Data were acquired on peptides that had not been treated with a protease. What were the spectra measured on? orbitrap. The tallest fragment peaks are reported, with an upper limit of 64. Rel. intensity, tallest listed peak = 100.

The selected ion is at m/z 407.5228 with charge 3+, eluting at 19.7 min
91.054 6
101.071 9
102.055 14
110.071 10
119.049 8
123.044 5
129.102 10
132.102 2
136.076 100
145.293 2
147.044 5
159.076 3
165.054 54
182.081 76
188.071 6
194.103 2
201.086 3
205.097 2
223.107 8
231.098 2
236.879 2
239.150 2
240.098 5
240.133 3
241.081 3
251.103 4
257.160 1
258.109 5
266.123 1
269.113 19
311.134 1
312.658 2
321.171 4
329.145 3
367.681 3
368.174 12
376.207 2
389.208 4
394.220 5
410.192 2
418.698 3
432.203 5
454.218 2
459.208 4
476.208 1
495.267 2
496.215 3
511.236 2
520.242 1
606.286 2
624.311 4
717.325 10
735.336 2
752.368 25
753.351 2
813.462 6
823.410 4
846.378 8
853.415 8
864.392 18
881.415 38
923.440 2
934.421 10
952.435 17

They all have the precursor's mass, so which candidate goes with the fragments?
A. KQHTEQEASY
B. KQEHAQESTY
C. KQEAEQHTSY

Candidate A: KQHTEQEASY.

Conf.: 99%
Fragment annotation: 136.076 [Imm-Y] | 182.081 [y1] | 881.415 [b7] | 752.368 [b6] | 269.113 [y2] | 864.392 [b7-NH3] | 952.435 [b8] | 102.055 [Imm-E] | 368.174 [b6-NH3^2+] | 110.071 [Imm-H] | 101.071 [Imm-Q] | 853.415 [a7] | 432.203 [b7-H2O^2+] | 258.109 [internal EQ] | 240.098 [internal EQ-H2O] | 394.220 [b3] | 624.311 [b5] | 251.103 [y2-H2O] | 201.086 [internal EA] | 159.076 [internal AS] | 496.215 [internal QHTE] | 329.145 [internal QEA] | 240.133 [b2-NH3] | 367.681 [b6-H2O^2+] | 735.336 [b6-NH3] | 312.658 [b5^2+] | 231.098 [internal TE] | 495.267 [b4] | 239.150 [b2-H2O] | 376.207 [b3-H2O] | 511.236 [b9-H2O^2+] | 257.160 [b2] | 311.134 [internal QEA-H2O] | 520.242 [b9^2+] | 266.123 [internal QH]